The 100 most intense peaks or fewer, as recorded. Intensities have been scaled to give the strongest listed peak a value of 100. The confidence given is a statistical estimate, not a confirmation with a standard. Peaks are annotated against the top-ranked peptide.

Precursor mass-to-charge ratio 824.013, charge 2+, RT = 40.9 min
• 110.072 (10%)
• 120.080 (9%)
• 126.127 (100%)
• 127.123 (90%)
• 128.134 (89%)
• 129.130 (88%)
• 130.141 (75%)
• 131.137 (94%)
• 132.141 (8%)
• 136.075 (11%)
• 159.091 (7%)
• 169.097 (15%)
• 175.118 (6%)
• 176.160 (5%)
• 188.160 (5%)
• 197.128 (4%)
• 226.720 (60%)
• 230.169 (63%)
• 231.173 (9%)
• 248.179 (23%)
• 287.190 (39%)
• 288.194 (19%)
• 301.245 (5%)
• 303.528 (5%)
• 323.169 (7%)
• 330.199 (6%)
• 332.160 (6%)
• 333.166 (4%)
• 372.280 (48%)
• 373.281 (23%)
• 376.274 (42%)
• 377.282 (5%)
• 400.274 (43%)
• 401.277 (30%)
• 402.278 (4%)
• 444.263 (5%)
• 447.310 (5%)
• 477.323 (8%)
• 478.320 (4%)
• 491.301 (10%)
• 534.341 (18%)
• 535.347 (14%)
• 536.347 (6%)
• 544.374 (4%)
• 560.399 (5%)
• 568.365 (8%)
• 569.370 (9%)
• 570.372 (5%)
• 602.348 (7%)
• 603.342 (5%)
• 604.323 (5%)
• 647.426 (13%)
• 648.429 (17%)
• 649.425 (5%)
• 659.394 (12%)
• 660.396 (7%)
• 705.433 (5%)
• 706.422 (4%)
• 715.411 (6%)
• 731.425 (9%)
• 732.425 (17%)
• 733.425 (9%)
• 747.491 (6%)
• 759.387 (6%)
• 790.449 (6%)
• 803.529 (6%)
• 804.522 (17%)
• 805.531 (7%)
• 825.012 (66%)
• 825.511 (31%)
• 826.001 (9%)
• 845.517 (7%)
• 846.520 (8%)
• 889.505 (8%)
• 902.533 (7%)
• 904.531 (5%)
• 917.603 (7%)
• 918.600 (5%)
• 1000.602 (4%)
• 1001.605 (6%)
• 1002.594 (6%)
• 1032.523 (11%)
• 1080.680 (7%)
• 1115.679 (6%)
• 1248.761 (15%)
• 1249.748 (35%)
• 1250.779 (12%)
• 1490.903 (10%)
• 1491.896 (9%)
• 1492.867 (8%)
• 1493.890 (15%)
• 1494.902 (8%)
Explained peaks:
y1 376.274
y2 477.323
y3 534.341
y4 647.426
y6 803.529
b1 287.190
b2 400.274
b4 568.365
b5 731.425
b8 1000.602
a2 372.280
internal PAY 332.160
imm. Y 136.075
whole tag 230.169
tag reporter 126.127
tag reporter 127.123
tag reporter 128.134
tag reporter 129.130
tag reporter 130.141
tag reporter 131.137
tag reporter M+1 132.141
whole tag M+1 231.173
a2 M+1 373.281
y1 M+1 377.282
y2 M+1 478.320
Sequence: (tmt)-GIPAYLGVLGTK(tmt)
Posterior probability: 0.99
PTMs: a TMT 6/10/11-plex tag on the N-terminus and a TMT 6/10/11-plex tag on K12
Molecular formula: C72[13C]8H133N15[15N]2O19
Monoisotopic mass: 1646.0173 Da
Matched intensity: 55%
Bond coverage: 9 of 11
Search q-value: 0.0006
Neutral mass: 1646.011 Da

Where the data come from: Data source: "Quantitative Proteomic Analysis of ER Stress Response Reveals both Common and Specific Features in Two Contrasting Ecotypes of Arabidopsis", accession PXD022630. organism=Arabidopsis thaliana. Peptides were produced with trypsin as the protease. Instrument: Q Exactive; fragmentation: HCD.